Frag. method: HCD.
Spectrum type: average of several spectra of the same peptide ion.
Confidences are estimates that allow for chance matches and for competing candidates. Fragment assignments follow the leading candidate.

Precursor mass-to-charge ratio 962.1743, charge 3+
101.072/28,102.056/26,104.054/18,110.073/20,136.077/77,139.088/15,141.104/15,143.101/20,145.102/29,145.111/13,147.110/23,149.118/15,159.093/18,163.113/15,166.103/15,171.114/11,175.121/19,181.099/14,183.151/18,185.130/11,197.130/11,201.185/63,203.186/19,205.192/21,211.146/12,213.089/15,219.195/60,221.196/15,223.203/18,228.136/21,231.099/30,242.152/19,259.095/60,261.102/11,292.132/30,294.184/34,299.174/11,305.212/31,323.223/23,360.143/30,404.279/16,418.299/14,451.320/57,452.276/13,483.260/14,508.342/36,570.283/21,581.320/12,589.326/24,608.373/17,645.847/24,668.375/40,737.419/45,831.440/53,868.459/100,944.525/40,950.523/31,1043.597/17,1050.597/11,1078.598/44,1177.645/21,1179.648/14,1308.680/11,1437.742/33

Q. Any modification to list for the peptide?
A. Yes - an iTRAQ 8-plex tag on the N-terminus, carbamidomethylation on C17 and an iTRAQ 8-plex tag on K19.

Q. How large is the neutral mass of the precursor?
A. Neutral mass = 3 × (m/z − 1.00728) = 2883.501 Da.

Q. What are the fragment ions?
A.
| m/z | ion |
|---|---|
| 451.32 | y1 +K[iTRAQ8plex] |
| 508.34 | y2 +G |
| 668.38 | y3 +C[Carbamidomethyl] |
| 831.44 | y4 +Y |
| 944.53 | y5 +L |
| 1043.60 | y6 +V |
| 608.37 | b3 +[iTRAQ8plex]-FGV |
| 737.42 | b4 +E |
| 868.46 | b5 +M |
| 1078.60 | b7 +PI |
| 1179.65 | b8 +T |
| 1308.68 | b9 +E |
| 1437.74 | b10 +E |
| 1050.60 | a7 |
| 360.14 | TEE internal |
| 570.28 | PITEE internal |
| 101.07 | imm(Q) |
| 102.06 | imm(E) |
| 104.05 | imm(M) |
| 136.08 | imm(Y) |
| 305.21 | intact tag |

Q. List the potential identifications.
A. {"[iTRAQ8plex]-FGVEMPITEEIYQVLYC[Carbamidomethyl]GK[iTRAQ8plex]": "99%"}

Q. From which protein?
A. Glycerol-3-phosphate dehydrogenase [NAD(P)+] (gpsA, P0A6S7), residues 300 to 318.

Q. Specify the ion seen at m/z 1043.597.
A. The signal at m/z 1043.597 is annotated y6: the last 6 residues (VLYCGK), charge 1+.

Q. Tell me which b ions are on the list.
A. b3, b4, b5, b7, b8, b9 and b10.